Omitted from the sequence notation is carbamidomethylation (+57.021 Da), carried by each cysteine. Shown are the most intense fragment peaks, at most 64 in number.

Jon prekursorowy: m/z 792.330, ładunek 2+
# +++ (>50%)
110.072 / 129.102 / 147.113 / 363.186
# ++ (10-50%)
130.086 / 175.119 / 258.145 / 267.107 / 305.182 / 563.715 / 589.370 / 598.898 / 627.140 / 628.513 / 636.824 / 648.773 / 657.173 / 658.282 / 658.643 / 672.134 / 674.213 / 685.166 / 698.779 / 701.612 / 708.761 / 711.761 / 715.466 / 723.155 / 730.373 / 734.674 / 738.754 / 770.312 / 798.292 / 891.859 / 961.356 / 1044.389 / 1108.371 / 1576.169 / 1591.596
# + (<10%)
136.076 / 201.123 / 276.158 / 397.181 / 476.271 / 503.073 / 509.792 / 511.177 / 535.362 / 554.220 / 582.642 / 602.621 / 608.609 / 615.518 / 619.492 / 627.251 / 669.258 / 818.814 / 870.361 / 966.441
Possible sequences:
- GTEHEDEYM(ox)ISEK | 99%
Molecular formula: C65H98N16O28S
Calculated mass: 1582.6457 Da
Explained intensity: 48%
Species: Arabidopsis thaliana
Residues whose order the peaks leave open: G1-E3, H4-E5
Ions assigned:
- 147.113: y_1
- 276.158: y_2
- 363.186: y_3
- 476.271: y_4
- 648.773: y_10++
- 554.220: b_5
- 669.258: b_6
- 798.292: b_7
- 961.356: b_8
- 129.102: y_1-H2O
- 130.086: y_1-NH3
- 258.145: y_2-H2O
- 966.441: y_8-CH4SO
- 1044.389: b_9-CH4SO
- 511.177: EHED internal
- 110.072: imm(H)
- 136.076: imm(Y)

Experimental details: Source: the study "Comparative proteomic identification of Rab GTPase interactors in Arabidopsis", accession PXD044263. Organism of origin: Arabidopsis thaliana. Sample details: strain: Col-0; material: roots; treatment: naphthyl acetic acid; dose: 5 µM; time: 3 days after treatment (17 days growth); medium: 0.3x Murashige and Skoog, 1% sucrose, liquid; extract: anti-GFP co-immunoprecipitation of crosslinked microsomes. The enzyme used for digestion was trypsin. The data come from Q Exactive.